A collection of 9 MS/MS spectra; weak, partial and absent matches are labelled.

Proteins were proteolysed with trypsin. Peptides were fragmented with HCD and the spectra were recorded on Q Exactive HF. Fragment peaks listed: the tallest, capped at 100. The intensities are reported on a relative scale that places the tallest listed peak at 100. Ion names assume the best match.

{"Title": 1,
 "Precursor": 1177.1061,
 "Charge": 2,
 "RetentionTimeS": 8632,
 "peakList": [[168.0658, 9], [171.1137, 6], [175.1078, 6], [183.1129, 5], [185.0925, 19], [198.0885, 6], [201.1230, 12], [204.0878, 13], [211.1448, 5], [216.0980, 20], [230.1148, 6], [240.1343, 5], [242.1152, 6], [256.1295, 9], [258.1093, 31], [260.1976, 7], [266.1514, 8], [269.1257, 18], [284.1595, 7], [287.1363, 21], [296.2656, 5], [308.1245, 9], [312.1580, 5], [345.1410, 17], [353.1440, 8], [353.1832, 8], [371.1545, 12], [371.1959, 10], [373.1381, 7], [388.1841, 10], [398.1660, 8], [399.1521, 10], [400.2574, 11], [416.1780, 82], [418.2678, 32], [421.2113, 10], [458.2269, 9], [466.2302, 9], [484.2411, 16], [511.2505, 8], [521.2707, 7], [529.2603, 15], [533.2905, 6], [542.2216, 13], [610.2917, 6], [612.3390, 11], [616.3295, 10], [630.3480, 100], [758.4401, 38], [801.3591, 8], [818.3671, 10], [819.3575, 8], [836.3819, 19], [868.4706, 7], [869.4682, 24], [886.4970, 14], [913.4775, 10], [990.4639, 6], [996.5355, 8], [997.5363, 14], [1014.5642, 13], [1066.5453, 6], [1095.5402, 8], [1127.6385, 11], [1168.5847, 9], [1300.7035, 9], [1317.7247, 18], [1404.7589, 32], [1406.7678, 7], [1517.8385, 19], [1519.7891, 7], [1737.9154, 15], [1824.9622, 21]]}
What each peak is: 260.1976 = y2; 418.2678 = y4; 533.2905 = y5; 630.3480 = y6; 758.4401 = y7; 886.4970 = y8; 1014.5642 = y9; 1127.6385 = y10; 1317.7247 = y11; 1404.7589 = y12; 1517.8385 = y13; 1737.9154 = y15; 869.4682 = y15²⁺; 1824.9622 = y16; 287.1363 = b3; 416.1780 = b4; 529.2603 = b5; 836.3819 = b8; 400.2574 = y4-H2O; 612.3390 = y6-H2O; 996.5355 = y9-H2O; 997.5363 = y9-NH3; 1300.7035 = y11-NH3; 269.1257 = b3-H2O; 398.1660 = b4-H2O; 399.1521 = b4-NH3; 511.2505 = b5-H2O; 818.3671 = b8-H2O; 819.3575 = b8-NH3; 1095.5402 = b20-NH3²⁺; 388.1841 = a4; 1168.5847 = precursor-NH3²⁺; 183.1129 = int. IS-H2O; 198.0885 = int. SQ-H2O; 201.1230 = int. IS; 216.0980 = int. SQ; 230.1148 = int. QE-CO; 258.1093 = int. QE; 308.1245 = int. SGY; 345.1410 = int. SQE; 353.1832 = int. QEI-H2O; 371.1545 = int. PDGT; 371.1959 = int. QEI; 421.2113 = int. ISGY; 458.2269 = int. SQEI; 484.2411 = int. PDGTI
Hits:
#1 ASQEISGYLSW[Trp->Kynurenin]LQQKPDGTIK - 0.90
Molecular formula: C104H165N27O35 | Mass error: +0.6 ppm | Share of listed intensity explained: 79%

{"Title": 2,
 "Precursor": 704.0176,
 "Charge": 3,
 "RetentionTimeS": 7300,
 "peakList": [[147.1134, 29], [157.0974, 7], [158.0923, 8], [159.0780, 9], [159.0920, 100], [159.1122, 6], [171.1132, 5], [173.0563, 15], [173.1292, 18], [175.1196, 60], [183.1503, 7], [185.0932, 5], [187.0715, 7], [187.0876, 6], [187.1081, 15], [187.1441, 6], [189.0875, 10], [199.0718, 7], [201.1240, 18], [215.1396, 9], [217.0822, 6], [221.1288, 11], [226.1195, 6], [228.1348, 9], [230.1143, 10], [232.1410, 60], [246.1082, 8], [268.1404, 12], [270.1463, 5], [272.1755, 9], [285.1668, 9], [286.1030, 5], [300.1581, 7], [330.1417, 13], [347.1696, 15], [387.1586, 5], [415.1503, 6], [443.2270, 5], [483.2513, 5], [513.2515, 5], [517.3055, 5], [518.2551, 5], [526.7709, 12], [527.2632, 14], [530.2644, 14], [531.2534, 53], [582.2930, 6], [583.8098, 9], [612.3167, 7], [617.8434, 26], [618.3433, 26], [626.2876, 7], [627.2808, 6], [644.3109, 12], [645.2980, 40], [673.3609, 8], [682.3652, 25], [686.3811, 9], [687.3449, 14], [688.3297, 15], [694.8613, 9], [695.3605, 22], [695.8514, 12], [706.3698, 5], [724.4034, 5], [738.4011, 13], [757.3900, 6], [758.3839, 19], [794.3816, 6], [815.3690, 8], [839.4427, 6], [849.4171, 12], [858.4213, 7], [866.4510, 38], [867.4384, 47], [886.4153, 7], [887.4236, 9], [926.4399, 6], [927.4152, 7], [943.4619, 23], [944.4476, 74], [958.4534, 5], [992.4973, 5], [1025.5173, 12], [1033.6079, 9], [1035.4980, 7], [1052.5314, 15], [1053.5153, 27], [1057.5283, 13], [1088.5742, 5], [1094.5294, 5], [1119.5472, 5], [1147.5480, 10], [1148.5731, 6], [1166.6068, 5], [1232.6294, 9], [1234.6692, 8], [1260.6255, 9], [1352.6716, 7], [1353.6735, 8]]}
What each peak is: 175.1196 = y1; 232.1410 = y2; 347.1696 = y3; 531.2534 = y5; 645.2980 = y6; 758.3839 = y7; 887.4236 = y8; 944.4476 = y9; 1057.5283 = y10; 285.1668 = b2; 738.4011 = b7; 867.4384 = b8; 1053.5153 = b9; 527.2632 = b9²⁺; 1166.6068 = b10; 583.8098 = b10²⁺; 612.3167 = b11²⁺; 1352.6716 = b12; 158.0923 = y1-NH3; 330.1417 = y3-NH3; 513.2515 = y5-H2O; 627.2808 = y6-H2O; 926.4399 = y9-H2O; 927.4152 = y9-NH3; 268.1404 = b2-NH3; 849.4171 = b8-H2O; 1035.4980 = b9-H2O; 518.2551 = b9-H2O²⁺; 1148.5731 = b10-H2O; 839.4427 = a8; 1025.5173 = a9; 157.0974 = int. PS-CO; 159.0780 = int. GQ[Deamidated]-CO; 171.1132 = int. GL; 173.0563 = int. N[Deamidated]G; 185.0932 = int. PS; 187.0715 = int. GQ[Deamidated]; 228.1348 = int. IN; 300.1581 = int. Q[Deamidated]GL; 159.0920 = immonium W; 1353.6735 = b12 iso1
Hits:
#1 QRPGQ[Deamidated]GLEWIGEINPSN[Deamidated]GR - 0.80
#2 Q[Deamidated]RPGQGLEWIGEINPSN[Deamidated]GR - 0.10

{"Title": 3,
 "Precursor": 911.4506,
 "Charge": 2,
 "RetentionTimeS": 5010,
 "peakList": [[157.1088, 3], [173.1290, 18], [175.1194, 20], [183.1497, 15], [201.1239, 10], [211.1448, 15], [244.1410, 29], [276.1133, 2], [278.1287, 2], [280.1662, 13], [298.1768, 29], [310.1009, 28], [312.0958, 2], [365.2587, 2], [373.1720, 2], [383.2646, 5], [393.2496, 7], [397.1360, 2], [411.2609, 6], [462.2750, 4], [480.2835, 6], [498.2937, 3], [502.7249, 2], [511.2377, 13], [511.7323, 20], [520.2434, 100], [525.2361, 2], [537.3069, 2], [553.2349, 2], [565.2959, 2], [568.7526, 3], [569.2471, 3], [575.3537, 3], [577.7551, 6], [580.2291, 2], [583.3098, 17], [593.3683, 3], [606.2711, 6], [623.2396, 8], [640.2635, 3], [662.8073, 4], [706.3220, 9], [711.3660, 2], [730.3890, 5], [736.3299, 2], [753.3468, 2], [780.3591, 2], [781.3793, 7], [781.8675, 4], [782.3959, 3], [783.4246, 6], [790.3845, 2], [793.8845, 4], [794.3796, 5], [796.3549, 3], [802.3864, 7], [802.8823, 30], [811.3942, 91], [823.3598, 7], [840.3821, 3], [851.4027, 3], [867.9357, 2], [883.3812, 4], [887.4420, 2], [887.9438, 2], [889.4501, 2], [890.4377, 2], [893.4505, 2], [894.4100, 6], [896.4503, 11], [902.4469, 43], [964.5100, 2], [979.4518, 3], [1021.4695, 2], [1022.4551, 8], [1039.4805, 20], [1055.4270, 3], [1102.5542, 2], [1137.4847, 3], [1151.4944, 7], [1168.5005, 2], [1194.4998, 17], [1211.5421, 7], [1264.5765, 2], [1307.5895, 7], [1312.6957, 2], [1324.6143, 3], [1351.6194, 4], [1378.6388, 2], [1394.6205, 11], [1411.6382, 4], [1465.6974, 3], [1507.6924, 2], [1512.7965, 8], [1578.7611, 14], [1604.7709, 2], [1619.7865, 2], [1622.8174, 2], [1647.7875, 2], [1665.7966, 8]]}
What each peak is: nothing assigned
Hits: unidentified

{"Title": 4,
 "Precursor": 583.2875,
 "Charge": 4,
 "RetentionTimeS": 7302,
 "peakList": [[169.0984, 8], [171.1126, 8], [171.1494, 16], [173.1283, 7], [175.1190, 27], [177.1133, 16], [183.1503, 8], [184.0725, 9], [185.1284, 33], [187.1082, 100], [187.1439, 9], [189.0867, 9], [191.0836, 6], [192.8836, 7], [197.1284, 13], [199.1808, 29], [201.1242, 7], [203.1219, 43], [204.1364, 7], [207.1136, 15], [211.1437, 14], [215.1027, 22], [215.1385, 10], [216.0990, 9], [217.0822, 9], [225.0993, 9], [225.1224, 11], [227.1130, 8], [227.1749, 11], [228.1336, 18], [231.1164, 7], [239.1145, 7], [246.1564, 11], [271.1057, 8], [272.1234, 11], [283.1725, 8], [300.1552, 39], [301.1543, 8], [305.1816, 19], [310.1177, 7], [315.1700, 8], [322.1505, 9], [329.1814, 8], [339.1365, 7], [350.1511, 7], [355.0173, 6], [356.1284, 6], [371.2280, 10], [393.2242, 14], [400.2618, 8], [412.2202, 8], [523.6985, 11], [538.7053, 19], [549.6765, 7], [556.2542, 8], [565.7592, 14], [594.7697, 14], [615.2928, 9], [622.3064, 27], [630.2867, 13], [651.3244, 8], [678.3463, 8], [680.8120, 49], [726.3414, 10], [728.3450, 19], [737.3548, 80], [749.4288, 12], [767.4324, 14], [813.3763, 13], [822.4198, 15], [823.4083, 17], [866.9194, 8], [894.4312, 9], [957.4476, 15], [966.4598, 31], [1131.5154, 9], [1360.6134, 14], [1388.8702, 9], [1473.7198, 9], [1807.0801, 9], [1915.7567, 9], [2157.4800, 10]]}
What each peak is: 204.1364 = y2; 305.1816 = y3; 594.7697 = y11²⁺; 630.2867 = y12²⁺; 1360.6134 = y13; 680.8120 = y13²⁺; 737.3548 = y14²⁺; 894.4312 = y18²⁺; 966.4598 = y20²⁺; 185.1284 = b2; 300.1552 = b3; 187.1082 = y2-NH3; 728.3450 = y14-H2O²⁺; 957.4476 = y20-H2O²⁺; 726.3414 = b9-H2O; 272.1234 = int. DVG; 371.2280 = int. SGIL
Hits:
#1 ALDVGSGSGILTACFARM[Oxidation]VGCTGK - 0.90
Molecular formula: C97H164N28O32S3 | Mass error: -0.8 ppm | Share of listed intensity explained: 39% | Taxon: Homo sapiens

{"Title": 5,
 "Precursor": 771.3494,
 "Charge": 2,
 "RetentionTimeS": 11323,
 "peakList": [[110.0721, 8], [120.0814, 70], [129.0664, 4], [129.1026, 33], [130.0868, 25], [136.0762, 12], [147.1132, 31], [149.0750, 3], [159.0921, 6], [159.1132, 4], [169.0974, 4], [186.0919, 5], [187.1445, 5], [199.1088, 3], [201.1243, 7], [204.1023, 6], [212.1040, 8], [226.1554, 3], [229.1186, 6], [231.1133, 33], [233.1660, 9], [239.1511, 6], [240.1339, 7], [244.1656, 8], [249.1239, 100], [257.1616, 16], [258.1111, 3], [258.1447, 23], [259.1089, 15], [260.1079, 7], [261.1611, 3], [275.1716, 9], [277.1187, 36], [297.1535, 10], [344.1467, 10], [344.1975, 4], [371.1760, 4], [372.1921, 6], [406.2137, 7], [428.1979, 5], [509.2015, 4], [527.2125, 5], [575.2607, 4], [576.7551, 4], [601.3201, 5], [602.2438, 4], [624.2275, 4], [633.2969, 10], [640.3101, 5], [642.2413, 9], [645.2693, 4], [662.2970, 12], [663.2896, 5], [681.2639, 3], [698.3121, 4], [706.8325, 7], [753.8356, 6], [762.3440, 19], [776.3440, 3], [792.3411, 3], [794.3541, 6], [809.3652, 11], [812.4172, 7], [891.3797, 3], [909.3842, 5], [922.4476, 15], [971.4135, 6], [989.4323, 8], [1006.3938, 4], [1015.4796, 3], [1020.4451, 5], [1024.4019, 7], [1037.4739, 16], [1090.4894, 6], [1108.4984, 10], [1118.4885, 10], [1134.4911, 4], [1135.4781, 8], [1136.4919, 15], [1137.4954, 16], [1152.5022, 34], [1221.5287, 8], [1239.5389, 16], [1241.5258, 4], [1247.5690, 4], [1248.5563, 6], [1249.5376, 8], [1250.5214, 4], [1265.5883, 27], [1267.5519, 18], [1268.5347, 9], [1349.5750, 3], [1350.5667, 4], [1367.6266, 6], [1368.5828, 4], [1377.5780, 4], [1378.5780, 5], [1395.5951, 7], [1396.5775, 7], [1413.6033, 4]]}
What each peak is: 147.1132 = y1; 275.1716 = y2; 406.2137 = y3; 640.3101 = y5; 1152.5022 = y9; 576.7551 = y9²⁺; 1265.5883 = y10; 633.2969 = y10²⁺; 706.8325 = y11²⁺; 277.1187 = b2; 527.2125 = b4; 642.2413 = b5; 989.4323 = b8; 1136.4919 = b9; 1395.5951 = b11; 129.1026 = y1-H2O; 130.0868 = y1-NH3; 257.1616 = y2-H2O; 258.1447 = y2-NH3; 1134.4911 = y9-H2O; 1135.4781 = y9-NH3; 1247.5690 = y10-H2O; 1248.5563 = y10-NH3; 698.3121 = y11-NH3²⁺; 259.1089 = b2-H2O; 372.1921 = b3-H2O; 509.2015 = b4-H2O; 624.2275 = b5-H2O; 971.4135 = b8-H2O; 1118.4885 = b9-H2O; 1377.5780 = b11-H2O; 1378.5780 = b11-NH3; 249.1239 = a2; 1108.4984 = a9; 762.3440 = precursor-H2O²⁺; 201.1243 = int. DL-CO; 229.1186 = int. DL; 233.1660 = int. FL-CO; 260.1079 = int. MQ; 261.1611 = int. FL; 120.0814 = immonium F; 1137.4954 = b9 iso1
Hits:
#1 EFLDDLFSFMQK + a sodium ion in place of a proton (+21.982 Da) (site open) - 0.90

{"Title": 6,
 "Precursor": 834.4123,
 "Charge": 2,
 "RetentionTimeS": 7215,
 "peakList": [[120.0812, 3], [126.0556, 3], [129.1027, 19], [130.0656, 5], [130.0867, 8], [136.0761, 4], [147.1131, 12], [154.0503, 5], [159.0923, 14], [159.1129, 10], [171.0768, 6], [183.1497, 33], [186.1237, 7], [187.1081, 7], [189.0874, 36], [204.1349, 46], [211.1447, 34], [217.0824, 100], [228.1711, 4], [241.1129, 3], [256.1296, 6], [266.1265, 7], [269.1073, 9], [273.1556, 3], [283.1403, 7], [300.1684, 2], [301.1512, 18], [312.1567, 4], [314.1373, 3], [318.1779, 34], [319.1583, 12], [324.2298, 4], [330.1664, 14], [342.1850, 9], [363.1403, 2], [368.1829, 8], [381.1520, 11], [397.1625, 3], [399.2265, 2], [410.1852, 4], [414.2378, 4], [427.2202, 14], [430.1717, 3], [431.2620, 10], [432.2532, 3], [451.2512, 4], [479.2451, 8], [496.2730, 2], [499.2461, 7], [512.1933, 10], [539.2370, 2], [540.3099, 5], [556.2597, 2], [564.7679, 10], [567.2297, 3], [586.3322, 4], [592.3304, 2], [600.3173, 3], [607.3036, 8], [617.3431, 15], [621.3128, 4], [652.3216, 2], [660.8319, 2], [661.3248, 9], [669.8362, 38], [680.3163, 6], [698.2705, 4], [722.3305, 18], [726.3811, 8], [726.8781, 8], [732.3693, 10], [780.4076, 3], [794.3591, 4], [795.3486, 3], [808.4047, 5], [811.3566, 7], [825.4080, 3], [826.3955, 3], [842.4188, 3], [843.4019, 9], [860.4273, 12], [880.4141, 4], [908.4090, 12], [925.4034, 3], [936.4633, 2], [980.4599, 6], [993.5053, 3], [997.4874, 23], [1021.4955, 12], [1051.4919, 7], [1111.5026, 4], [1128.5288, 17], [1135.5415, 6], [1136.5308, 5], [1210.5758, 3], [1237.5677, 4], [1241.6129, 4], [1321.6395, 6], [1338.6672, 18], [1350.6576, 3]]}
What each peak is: 147.1131 = y1; 204.1349 = y2; 318.1779 = y3; 431.2620 = y4; 617.3431 = y5; 732.3693 = y6; 860.4273 = y7; 997.4874 = y8; 499.2461 = y8²⁺; 1128.5288 = y9; 564.7679 = y9²⁺; 1241.6129 = y10; 621.3128 = y10²⁺; 1338.6672 = y11; 669.8362 = y11²⁺; 726.3811 = y12²⁺; 217.0824 = b2; 330.1664 = b3; 427.2202 = b4; 540.3099 = b5; 808.4047 = b7; 936.4633 = b8; 1051.4919 = b9; 1237.5677 = b10; 1350.6576 = b11; 129.1027 = y1-H2O; 130.0867 = y1-NH3; 186.1237 = y2-H2O; 187.1081 = y2-NH3; 300.1684 = y3-H2O; 301.1512 = y3-NH3; 414.2378 = y4-NH3; 600.3173 = y5-NH3; 842.4188 = y7-H2O; 843.4019 = y7-NH3; 980.4599 = y8-NH3; 1111.5026 = y9-NH3; 556.2597 = y9-NH3²⁺; 1321.6395 = y11-NH3; 660.8319 = y11-H2O²⁺; 661.3248 = y11-NH3²⁺; 312.1567 = b3-H2O; 189.0874 = a2; 399.2265 = a4; 780.4076 = a7; 825.4080 = precursor-H2O²⁺; 183.1497 = int. LP-CO; 211.1447 = int. LP; 241.1129 = int. MH-CO; 266.1265 = int. HQ; 269.1073 = int. MH; 324.2298 = int. LPI; 342.1850 = int. PIM; 381.1520 = int. HQD; 430.1717 = int. QDW; 479.2451 = int. PIMH; 512.1933 = int. MHQD; 567.2297 = int. HQDW; 607.3036 = int. PIMHQ; 722.3305 = int. PIMHQD; 159.0923 = immonium W; 726.8781 = y12²⁺ iso1
Hits:
#1 SELPIMHQDWLNGK - 0.99
Molecular formula: C74H114N20O22S | Mass error: -2.2 ppm | Share of listed intensity explained: 81% | Termini: one end was not made by the enzyme

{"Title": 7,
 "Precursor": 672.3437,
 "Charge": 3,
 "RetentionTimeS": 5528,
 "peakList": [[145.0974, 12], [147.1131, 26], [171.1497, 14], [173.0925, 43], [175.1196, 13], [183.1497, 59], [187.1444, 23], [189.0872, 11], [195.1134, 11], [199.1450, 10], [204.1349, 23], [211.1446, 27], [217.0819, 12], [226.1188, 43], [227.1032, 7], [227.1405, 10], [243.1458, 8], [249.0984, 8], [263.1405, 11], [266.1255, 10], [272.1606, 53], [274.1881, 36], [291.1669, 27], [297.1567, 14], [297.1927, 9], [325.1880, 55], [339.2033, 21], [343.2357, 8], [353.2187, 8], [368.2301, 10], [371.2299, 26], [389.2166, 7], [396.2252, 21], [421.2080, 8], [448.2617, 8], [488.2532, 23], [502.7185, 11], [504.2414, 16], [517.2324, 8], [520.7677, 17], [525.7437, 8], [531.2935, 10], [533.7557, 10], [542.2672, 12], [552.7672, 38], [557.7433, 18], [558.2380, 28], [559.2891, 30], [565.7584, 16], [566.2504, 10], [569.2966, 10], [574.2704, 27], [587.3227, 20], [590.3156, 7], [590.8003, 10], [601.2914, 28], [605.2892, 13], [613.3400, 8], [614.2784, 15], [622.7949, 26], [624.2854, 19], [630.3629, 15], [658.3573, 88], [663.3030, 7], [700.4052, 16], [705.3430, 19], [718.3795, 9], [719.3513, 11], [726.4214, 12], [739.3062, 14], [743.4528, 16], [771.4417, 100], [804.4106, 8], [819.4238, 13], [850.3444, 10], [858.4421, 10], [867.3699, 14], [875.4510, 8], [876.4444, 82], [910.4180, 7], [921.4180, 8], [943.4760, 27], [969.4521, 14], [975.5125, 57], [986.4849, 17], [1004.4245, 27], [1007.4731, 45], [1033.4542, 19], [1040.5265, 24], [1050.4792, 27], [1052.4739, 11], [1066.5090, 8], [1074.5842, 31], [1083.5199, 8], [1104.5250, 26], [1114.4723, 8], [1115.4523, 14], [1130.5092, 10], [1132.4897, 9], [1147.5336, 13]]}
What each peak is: 1050.4792 = y8; 525.7437 = y8²⁺; 1147.5336 = y9; 574.2704 = y9²⁺; 622.7949 = y10²⁺; 297.1567 = b3; 396.2252 = b4; 559.2891 = b5; 658.3573 = b6; 771.4417 = b7; 173.0925 = y1-NH3; 986.4849 = y8-CH4SO; 1033.4542 = y8-NH3; 517.2324 = y8-NH3²⁺; 1130.5092 = y9-NH3; 565.7584 = y9-NH3²⁺; 590.8003 = y10-CH4SO²⁺; 614.2784 = y10-NH3²⁺; 542.2672 = b5-NH3; 368.2301 = a4; 531.2935 = a5; 630.3629 = a6; 325.1880 = int. PQV; 421.2080 = int. PPPE; 488.2532 = int. PQVY; 587.3227 = int. PQVYV; 700.4052 = int. PQVYVL
Hits:
#1 APQVYVLPPPEEEM[Oxidation]TKK[Carbamyl] - 0.60
#2 APQVYVLPPPEEEM[Oxidation]TK[Carbamyl]K - 0.25
#3 something else - 0.15

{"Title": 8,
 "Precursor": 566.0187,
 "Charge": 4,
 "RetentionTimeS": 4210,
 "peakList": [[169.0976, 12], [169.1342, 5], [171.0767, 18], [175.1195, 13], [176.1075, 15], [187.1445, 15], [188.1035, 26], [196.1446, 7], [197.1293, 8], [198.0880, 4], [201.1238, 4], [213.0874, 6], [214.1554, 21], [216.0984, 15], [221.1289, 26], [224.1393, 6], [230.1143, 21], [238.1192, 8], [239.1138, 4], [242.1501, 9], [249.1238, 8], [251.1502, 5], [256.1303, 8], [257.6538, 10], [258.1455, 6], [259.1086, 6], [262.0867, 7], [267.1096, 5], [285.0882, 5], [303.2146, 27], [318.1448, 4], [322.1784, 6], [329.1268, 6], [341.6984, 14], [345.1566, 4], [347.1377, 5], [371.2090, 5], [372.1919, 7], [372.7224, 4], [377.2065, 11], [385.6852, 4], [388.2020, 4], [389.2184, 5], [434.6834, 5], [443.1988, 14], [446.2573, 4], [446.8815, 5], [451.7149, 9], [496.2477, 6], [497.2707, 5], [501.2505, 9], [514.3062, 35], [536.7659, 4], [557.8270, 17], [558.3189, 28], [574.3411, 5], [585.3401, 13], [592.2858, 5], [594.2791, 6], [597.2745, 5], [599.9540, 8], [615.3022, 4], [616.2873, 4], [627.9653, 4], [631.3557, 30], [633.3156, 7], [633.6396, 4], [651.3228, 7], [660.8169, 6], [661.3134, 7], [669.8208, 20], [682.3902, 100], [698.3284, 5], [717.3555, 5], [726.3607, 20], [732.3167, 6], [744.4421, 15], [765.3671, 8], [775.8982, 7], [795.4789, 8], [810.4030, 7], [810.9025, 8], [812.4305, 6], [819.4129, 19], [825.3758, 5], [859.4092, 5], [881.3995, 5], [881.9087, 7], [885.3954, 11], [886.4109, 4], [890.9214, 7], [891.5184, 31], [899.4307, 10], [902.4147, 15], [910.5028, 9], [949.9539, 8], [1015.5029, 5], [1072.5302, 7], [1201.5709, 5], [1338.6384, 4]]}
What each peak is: 377.2065 = y3; 651.3228 = y5; 765.3671 = y6; 902.4147 = y7; 451.7149 = y7²⁺; 1015.5029 = y8; 1072.5302 = y9; 536.7659 = y9²⁺; 1201.5709 = y10; 1338.6384 = y11; 669.8208 = y11²⁺; 446.8815 = y11³⁺; 726.3607 = y12²⁺; 775.8982 = y13²⁺; 819.4129 = y14²⁺; 899.4307 = y15²⁺; 599.9540 = y15³⁺; 949.9539 = y16²⁺; 633.6396 = y16³⁺; 216.0984 = b2; 258.1455 = y2-H2O; 496.2477 = y4-H2O; 249.1238 = y4-NH3²⁺; 633.3156 = y5-H2O; 885.3954 = y7-NH3; 443.1988 = y7-NH3²⁺; 592.2858 = y10-H2O²⁺; 660.8169 = y11-H2O²⁺; 661.3134 = y11-NH3²⁺; 717.3555 = y12-H2O²⁺; 810.4030 = y14-H2O²⁺; 810.9025 = y14-NH3²⁺; 890.9214 = y15-NH3²⁺; 198.0880 = b2-H2O; 345.1566 = b3-H2O; 188.1035 = a2; 329.1268 = int. C[Carbamidomethyl]SV-H2O; 347.1377 = int. C[Carbamidomethyl]SV
Hits:
#1 NTFTC[Carbamidomethyl]SVLHEGLHNHHTEK - 0.99
Molecular formula: C96H145N31O31S | Mass error: +0.6 ppm | Share of listed intensity explained: 32% | Termini: one end was not made by the enzyme

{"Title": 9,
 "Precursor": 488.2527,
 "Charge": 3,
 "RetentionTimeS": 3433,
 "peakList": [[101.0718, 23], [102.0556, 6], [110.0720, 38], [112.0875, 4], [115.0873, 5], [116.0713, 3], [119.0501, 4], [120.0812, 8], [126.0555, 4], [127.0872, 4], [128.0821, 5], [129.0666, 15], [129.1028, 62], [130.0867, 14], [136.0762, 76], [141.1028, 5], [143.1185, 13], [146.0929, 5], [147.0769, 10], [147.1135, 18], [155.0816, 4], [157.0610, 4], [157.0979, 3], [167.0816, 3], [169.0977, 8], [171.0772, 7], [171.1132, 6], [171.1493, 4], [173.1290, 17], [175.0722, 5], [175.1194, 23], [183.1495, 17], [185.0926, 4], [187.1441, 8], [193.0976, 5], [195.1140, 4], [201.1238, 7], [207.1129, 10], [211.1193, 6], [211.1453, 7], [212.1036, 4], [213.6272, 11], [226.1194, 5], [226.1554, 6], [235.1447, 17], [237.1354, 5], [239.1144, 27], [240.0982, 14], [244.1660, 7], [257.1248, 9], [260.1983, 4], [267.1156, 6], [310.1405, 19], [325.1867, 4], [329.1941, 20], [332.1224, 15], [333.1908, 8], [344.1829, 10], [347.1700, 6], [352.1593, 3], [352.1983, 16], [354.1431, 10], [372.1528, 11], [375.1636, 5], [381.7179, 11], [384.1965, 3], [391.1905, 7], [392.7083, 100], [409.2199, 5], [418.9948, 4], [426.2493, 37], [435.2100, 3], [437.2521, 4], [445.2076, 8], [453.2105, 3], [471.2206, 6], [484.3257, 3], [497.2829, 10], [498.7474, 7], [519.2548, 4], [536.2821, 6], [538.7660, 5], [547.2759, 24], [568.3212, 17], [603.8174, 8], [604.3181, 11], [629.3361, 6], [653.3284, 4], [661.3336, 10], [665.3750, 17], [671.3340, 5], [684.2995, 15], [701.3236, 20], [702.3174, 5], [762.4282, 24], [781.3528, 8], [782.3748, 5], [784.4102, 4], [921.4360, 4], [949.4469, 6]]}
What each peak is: 175.1194 = y1; 329.1941 = y3; 426.2493 = y4; 213.6272 = y4²⁺; 497.2829 = y5; 568.3212 = y6; 665.3750 = y7; 333.1908 = y7²⁺; 762.4282 = y8; 381.7179 = y8²⁺; 498.7474 = y10²⁺; 547.2759 = y11²⁺; 603.8174 = y12²⁺; 257.1248 = b2; 701.3236 = b6; 409.2199 = y4-NH3; 538.7660 = y11-NH3²⁺; 239.1144 = b2-H2O; 240.0982 = b2-NH3; 352.1983 = b3-H2O; 684.2995 = b6-NH3; 781.3528 = b7-NH3; 949.4469 = b9-NH3; 101.0718 = a1; 332.1224 = int. PPD[Cation:Na]; 445.2076 = int. LPPD[Cation:Na]; 112.0875 = immonium R-NH3; 604.3181 = y12²⁺ iso1
Hits:
#1 QQLPPDPPAAPPGR with a sodium ion in place of a proton (+21.982 Da); the site is not settled - 0.90
Taxon: Homo sapiens